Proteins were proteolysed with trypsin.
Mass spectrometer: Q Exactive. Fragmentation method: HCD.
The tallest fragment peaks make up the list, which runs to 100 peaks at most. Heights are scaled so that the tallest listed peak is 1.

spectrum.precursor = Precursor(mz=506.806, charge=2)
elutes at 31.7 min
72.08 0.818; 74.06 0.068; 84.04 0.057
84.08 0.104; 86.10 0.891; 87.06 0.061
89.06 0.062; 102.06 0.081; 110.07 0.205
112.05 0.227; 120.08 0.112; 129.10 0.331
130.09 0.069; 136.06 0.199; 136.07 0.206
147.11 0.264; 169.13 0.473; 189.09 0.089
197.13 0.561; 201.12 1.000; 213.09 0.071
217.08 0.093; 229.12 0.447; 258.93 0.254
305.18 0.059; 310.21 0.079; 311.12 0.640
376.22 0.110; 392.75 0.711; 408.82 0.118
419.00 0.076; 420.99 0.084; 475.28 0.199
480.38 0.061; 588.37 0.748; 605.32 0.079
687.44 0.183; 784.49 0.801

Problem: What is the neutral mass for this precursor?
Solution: Evaluating 2 × (m/z − 1.00728) gives 1011.597 Da.

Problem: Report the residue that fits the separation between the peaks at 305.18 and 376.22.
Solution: The residue matching the gap of 71.04 is alanine (A), residue mass 71.04.

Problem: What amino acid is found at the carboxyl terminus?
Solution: The residue is lysine (K).

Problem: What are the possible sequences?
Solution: VEPVLVASAK
Assignment confidence: 99%
Alternative assignments: none

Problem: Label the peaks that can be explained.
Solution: 201.12: a2, 86.10: Imm-L/I, 72.08: Imm-V, 784.49: y8, 588.37: y6, 392.75: y8++, 197.13: int. PV, 169.13: int. PV-CO, 229.12: b2, 129.10: y1-H2O, 147.11: y1, 475.28: y5, 687.44: y7, 376.22: y4, 84.08: Imm-K-NH3, 102.06: Imm-E, 310.21: int. PVL, 130.09: y1-NH3, 305.18: y3, 84.04: Imm-E-H2O

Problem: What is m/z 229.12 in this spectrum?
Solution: m/z 229.12 is b2: the first 2 residues (VE), charge 1+.

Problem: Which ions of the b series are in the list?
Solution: b2.